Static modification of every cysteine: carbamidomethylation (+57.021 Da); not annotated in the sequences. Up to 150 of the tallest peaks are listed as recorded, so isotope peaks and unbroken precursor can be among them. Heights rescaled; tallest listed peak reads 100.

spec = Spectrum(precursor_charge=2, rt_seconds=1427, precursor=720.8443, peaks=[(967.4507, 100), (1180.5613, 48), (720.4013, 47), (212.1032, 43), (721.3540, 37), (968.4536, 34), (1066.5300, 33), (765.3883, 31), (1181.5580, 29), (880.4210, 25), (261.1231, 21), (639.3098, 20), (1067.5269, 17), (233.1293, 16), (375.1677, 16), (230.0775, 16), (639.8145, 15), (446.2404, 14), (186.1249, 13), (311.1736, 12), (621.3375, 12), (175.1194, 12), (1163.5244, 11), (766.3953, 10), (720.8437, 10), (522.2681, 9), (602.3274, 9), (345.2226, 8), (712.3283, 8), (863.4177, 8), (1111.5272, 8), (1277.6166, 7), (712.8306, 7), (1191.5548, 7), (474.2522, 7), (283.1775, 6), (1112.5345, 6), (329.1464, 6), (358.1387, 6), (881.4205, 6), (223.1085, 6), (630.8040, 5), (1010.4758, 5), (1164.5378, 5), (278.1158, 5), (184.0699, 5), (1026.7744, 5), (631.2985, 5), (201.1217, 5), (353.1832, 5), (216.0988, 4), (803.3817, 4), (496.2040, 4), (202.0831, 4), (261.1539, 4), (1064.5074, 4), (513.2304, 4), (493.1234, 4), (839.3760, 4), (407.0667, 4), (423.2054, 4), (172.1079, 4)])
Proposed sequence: YPNVSDYQEAVR
Confidence: 0.99
Modifications: none
Formula: C63H93N17O22
Share of listed intensity explained: 68%
Cleavages seen: 9 of 11
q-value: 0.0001
Precursor neutral mass: 1439.674 Da
Peak assignments:
y(8) 967.4507
y(10) 1180.5613
internal-PN 212.1032
y(8) 13C 968.4536
y(9) 1066.5300
y(6) 765.3883
y(10) 13C 1181.5580
y(7) 880.4210
b(2) 261.1231
y(11)^2+ 639.3098
y(9) 13C 1067.5269
a(2) 233.1293
b(3) 375.1677
y(11)^2+ 13C 639.8145
internal-PNV 311.1736
y(1) 175.1194
y(10)-NH3 1163.5244
y(6) 13C 766.3953
parent^2+ 720.8437
y(5) 602.3274
y(3) 345.2226
parent-NH3^2+ 712.3283
y(11) 1277.6166
parent-NH3^2+ 13C 712.8306
internal-QEA 329.1464
b(3)-NH3 358.1387
y(7) 13C 881.4205
y(11)-NH3^2+ 630.8040
y(10)-NH3 13C 1164.5378
internal-PNVSD 513.2304

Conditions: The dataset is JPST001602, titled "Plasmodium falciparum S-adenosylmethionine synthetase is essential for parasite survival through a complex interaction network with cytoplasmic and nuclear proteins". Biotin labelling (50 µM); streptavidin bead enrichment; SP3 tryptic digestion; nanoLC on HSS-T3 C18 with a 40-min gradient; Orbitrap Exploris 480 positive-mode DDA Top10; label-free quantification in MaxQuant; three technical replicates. Sample details: organism: Plasmodium falciparum; strain: NF54; extract: streptavidin pull-down of biotinylated proteins; method: nanoLC-MS/MS Orbitrap Exploris 480 DDA positive mode. Digested with trypsin. Fragmentation mode: HCD.